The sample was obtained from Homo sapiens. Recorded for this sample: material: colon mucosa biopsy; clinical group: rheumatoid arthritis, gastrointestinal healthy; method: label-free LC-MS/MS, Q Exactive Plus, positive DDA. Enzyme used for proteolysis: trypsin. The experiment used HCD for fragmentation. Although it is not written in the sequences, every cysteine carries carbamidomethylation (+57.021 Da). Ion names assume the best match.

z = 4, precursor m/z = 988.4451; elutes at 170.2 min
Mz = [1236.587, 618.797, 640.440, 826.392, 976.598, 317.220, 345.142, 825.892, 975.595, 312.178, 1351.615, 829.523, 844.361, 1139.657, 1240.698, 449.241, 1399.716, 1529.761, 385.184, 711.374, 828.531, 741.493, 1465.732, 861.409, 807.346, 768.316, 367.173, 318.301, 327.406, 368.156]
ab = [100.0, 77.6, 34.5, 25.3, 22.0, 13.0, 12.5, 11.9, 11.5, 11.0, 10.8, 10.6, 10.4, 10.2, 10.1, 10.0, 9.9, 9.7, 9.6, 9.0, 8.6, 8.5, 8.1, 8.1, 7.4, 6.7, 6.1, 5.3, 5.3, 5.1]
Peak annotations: 312.178 y2+ +HR | 449.241 y3+ +H | 711.374 y5+ +VY | 826.392 y6+ +D | 1236.587 y10+ | 618.797 y10++ | 1351.615 y11+ +D | 825.892 y14++ +ADI | 861.409 y15++ +A | 345.142 int(TQD) | 385.184 int(QQQ)
Best match: GSMYMQQQQPLLSTQDFN[Deamidated]MAADIDPQNADVYHHR
How sure: 0.15
Could also be: GSMYMQQQ[Deamidated]QPLLSTQDFNMAADIDPQNADVYHHR (0.10); GSMYMQQQQ[Deamidated]PLLSTQDFNMAADIDPQNADVYHHR (0.10); GSMYMQQ[Deamidated]QQPLLSTQDFNMAADIDPQNADVYHHR (0.10)
The site of the modification is ambiguous.
Precursor neutral mass: 3949.751 Da